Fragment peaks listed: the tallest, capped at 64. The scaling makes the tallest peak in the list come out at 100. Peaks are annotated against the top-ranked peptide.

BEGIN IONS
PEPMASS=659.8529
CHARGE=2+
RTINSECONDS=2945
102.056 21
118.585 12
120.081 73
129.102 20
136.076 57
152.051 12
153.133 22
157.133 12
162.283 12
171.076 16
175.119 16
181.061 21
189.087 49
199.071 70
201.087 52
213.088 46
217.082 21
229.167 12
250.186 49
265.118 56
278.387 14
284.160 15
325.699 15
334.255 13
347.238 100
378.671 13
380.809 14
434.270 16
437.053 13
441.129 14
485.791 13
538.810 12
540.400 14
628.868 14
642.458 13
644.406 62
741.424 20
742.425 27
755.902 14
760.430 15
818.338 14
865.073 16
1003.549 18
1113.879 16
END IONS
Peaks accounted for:
mz,ion
153.133,y1 +K[+6.0201]
250.186,y2 +P
347.238,y3 +P
434.270,y4 +S
644.406,y6 +PL
1003.549,y9 +PDF
217.082,b2 +ES
199.071,b2-H2O
102.056,a1
189.087,a2
213.088,internal PD
284.160,internal SVP
120.081,imm(F)
Top hit: ESVPDFPLSPPK[+6.0201] [0.99]
Modifications: a heavy SILAC label on K12
Calculated mass: 1317.6912 Da
Intensity explained: 49%
Protein match: Stathmin (Stmn1, P54227)
Position in protein: 30-41
Protein's organism: Mus musculus

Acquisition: The sample originates from Mus musculus. Conditions of this sample: treatment: germ-free. Digestion protease: trypsin. Fragmentation type: HCD.